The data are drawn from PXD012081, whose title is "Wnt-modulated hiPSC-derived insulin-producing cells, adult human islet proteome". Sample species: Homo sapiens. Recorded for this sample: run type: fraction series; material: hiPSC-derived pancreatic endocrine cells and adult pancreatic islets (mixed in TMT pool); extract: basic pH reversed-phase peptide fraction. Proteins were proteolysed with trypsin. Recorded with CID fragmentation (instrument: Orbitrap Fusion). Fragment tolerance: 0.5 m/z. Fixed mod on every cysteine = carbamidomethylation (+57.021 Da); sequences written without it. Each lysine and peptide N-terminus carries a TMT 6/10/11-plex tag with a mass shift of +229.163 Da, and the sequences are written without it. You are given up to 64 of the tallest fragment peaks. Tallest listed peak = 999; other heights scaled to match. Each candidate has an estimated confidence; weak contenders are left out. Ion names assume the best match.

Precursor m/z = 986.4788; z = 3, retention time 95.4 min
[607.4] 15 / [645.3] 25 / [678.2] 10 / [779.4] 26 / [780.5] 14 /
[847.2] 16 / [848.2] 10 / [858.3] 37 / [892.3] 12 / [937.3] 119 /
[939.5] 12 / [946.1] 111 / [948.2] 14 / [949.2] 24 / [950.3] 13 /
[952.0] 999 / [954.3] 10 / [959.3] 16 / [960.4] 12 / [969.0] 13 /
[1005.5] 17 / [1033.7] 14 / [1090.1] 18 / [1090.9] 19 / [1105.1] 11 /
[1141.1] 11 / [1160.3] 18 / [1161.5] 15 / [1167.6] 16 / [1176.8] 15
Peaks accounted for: 779.4 y5; 949.2 y7 +GI; 780.5 y5 isotope; 950.3 y7 isotope
Best hit: HCQYTWDTQMNSNLGITAACK [0.90]
Mods: only the fixed ones
Elemental formula: C120[13C]8H199N33[15N]2O39S3
Share of listed intensity explained: 5%
Bonds covered: 2 of 20
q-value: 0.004
Protein match: Tyrosyl-DNA phosphodiesterase 2 (TDP2, O95551)
Species: Homo sapiens